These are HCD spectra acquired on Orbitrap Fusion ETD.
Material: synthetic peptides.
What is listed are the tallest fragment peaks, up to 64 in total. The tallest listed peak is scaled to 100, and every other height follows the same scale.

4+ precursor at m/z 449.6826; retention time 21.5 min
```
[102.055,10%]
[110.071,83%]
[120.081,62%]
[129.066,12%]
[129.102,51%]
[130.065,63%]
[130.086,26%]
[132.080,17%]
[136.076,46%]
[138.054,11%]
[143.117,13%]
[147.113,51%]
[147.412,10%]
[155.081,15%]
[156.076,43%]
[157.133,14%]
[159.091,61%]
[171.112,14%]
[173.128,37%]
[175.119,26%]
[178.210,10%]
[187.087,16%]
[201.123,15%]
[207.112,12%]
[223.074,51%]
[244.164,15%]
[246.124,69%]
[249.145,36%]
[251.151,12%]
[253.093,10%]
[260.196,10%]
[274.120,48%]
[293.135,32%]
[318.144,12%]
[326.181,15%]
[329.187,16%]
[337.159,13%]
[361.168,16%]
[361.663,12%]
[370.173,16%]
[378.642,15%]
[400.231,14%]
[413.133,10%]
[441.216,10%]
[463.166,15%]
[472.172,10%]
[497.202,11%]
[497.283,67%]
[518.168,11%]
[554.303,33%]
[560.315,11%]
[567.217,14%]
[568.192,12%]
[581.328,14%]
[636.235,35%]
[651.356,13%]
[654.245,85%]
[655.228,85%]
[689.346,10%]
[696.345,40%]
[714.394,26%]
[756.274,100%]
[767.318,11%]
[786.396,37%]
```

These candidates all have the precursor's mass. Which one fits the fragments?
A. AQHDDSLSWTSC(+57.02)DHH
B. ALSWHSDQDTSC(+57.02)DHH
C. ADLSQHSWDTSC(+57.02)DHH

Option: A; peptide: AQHDDSLSWTSC(+57.02)DHH.

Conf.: near certain
Peak annotations: 110.071 imm H, 156.076 y1, 159.091 imm W, 293.135 y2, 337.159 b3, 378.642 y6++, 567.217 b5, 568.192 y4, 636.235 b6-H2O, 654.245 b6, 655.228 y5, 756.274 y6, 767.318 b7